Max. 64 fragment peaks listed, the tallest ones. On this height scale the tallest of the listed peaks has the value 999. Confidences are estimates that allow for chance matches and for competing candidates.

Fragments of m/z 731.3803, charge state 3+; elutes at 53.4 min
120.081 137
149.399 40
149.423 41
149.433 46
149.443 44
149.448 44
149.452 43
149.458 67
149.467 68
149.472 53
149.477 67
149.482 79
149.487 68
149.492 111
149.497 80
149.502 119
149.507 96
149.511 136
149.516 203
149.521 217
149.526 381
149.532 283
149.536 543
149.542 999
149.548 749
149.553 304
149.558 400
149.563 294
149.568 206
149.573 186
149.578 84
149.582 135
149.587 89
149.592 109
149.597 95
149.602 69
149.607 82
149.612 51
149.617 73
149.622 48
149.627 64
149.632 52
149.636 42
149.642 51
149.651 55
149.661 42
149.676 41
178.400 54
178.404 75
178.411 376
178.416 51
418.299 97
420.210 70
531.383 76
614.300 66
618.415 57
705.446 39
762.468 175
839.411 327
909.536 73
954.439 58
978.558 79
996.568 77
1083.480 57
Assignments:
m/z 614.30: y5
m/z 839.41: y7 +PQ
m/z 420.21: y7(2+)
m/z 954.44: y8 +D
m/z 1083.48: y9 +E
m/z 418.30: b1 +[TMTpro]-L
m/z 531.38: b2 +L
m/z 618.42: b3 +S
m/z 705.45: b4 +S
m/z 762.47: b5 +G
m/z 909.54: b6 +F
m/z 996.57: b7 +S
m/z 978.56: b7-H2O
m/z 120.08: imm. F
Likeliest peptide: [TMTpro]-LLSSGFSLEDPQTHSNR (99%)
Mods: a TMTpro tag on the N-terminus
Chemical formula: C88[13C]7H151N25[15N]2O32
Calculated mass: 2191.1194 Da
Error: -0.2 ppm
Share of listed intensity explained: 15%
Precursor neutral mass: 2191.119 Da
Termini: one end was not made by the enzyme
Order not fixed by the main ion series: P11-Q12, T13-R17

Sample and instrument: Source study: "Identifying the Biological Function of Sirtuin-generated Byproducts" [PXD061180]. The sample originates from Homo sapiens. Protease: trypsin. The instrument was Orbitrap Fusion Lumos, and the fragmentation method was HCD.